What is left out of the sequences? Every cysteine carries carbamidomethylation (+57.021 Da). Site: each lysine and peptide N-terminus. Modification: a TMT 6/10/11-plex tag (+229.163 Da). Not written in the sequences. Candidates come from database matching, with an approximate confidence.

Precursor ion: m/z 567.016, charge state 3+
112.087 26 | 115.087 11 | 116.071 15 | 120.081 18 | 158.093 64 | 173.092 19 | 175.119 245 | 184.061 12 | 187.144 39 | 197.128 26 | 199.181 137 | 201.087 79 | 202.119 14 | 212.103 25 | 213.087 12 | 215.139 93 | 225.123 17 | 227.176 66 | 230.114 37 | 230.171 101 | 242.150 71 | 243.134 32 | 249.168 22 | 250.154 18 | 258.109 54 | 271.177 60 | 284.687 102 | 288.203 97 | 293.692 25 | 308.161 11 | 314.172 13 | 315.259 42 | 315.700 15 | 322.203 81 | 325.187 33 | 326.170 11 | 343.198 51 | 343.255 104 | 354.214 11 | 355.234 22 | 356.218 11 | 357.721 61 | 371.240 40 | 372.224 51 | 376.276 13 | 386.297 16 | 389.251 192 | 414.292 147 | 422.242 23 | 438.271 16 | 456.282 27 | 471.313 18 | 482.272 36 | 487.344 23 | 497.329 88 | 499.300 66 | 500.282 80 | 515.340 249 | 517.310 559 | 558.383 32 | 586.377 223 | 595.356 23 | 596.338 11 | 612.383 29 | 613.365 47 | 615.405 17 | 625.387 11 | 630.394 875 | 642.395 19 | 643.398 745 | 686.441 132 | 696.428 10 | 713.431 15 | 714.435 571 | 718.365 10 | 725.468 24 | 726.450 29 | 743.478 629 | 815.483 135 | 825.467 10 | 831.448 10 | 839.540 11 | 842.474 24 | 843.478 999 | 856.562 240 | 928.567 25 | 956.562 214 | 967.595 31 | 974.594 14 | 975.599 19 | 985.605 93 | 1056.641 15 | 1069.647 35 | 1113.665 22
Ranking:
1) LATAGAELLLQTLR (99%)
Chemical formula: C73[13C]4H136N19[15N]O22
Intensity explained: 93%
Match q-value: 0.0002
Species: Synechococcus elongatus
Precursor neutral mass: 1698.026 Da
Order not fixed by the main ion series: none
Explained peaks:
175.119 y1
288.203 y2
389.251 y3
517.310 y4
630.394 y5
315.700 y5++
743.478 y6
856.562 y7
985.605 y8
1056.641 y9
1113.665 y10
343.255 b1
414.292 b2
515.340 b3
586.377 b4
643.398 b5
714.435 b6
843.478 b7
956.562 b8
1069.647 b9
158.093 y1-NH3
271.177 y2-NH3
371.240 y3-H2O
372.224 y3-NH3
499.300 y4-H2O
500.282 y4-NH3
250.154 y4-H2O++
612.383 y5-H2O
613.365 y5-NH3
725.468 y6-H2O
726.450 y6-NH3
839.540 y7-NH3
967.595 y8-H2O
497.329 b3-H2O
625.387 b5-H2O
696.428 b6-H2O
825.467 b7-H2O
315.259 a1
386.297 a2
487.344 a3
558.383 a4
615.405 a5
686.441 a6
815.483 a7
928.567 a8
173.092 int(AT)
187.144 int(TL-CO)
197.128 int(TL-H2O)
199.181 int(LL-CO)
201.087 int(AE)
202.119 int(QT-CO)
212.103 int(QT-H2O)
215.139 int(TL)
225.123 int(EL-H2O)
227.176 int(LL)
230.114 int(QT)
242.150 int(LQ)
243.134 int(EL)
258.109 int(GAE)
314.172 int(AEL)
325.187 int(LQT-H2O)
343.198 int(LQT)
355.234 int(LLQ)
356.218 int(ELL)
456.282 int(LLQT)
112.087 immonium R-NH3
230.171 cleaved tag

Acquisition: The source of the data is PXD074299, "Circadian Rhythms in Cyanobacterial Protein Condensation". The sample under study is from Synechococcus elongatus PCC 7942 = FACHB-805. Sample conditions: strain: PCC 7942; time: dusk; extract: insoluble pellet fraction. Protein digestion was performed with trypsin. The instrument in this experiment was Orbitrap Fusion Lumos; ions were fragmented by HCD.